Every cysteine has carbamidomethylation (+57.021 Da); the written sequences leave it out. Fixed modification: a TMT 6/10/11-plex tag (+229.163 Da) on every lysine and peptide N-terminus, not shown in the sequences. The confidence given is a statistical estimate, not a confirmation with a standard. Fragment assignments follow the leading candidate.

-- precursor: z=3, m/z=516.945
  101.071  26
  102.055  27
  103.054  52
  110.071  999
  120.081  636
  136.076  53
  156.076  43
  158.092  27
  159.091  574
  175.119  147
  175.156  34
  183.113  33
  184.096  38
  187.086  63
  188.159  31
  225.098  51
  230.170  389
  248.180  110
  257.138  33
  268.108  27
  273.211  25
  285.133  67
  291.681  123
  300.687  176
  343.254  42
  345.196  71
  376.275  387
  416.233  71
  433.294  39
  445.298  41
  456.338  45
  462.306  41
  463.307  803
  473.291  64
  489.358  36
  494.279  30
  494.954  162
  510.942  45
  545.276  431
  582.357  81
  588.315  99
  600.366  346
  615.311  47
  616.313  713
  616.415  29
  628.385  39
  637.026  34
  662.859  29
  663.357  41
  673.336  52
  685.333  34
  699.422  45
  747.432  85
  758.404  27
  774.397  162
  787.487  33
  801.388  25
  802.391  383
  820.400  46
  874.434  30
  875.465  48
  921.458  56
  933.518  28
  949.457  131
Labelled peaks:
y1 +K	376.275
y2 +S	463.307
y3 +H	600.366
y3^2	300.687
y4 +F	747.432
y5 +W	933.518
b1 +D	345.196
b2 +A	416.233
b3 +E	545.276
b4 +A	616.313
b5 +W	802.391
b6 +F	949.457
y2-18	445.298
y3-18	582.357
y3-18^2	291.681
a4	588.315
a5	774.397
a6	921.458
prec-18^3	510.942
internal HS	225.098
internal FH-28	257.138
internal FH	285.133
immonium E	102.055
immonium H	110.071
immonium F	120.081
immonium W	159.091
cleaved tag	230.170
Interpretation: DAEAWFHSK (prob. 0.99)
Molecular formula: C66[13C]8H107N15[15N]2O19
Backbone bonds with an ion: 8 of 8
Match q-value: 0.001
Precursor neutral mass: 1547.813 Da

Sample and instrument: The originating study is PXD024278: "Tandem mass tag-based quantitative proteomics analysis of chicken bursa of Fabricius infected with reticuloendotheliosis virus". Source species: Gallus gallus. Recorded for this sample: strain: specific-pathogen-free chicken; material: bursa of Fabricius; fraction: 8. Digest: trypsin. Which instrument and fragmentation? Q Exactive Plus and HCD.